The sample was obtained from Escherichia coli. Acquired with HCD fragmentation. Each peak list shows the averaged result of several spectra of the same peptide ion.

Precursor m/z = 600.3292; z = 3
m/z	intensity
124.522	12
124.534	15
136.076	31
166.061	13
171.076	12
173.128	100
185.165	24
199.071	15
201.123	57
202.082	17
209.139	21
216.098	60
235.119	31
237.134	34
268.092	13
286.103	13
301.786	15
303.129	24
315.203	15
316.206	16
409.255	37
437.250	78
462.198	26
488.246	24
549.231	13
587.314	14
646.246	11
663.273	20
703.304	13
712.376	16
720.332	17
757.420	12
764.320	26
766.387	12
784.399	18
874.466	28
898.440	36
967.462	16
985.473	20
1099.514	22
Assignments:
m/z 488.246: y4
m/z 587.314: y5
m/z 757.420: y7
Peptide matches:
- VVLVTNEVGMGIVPESR (60%)
- other (40%)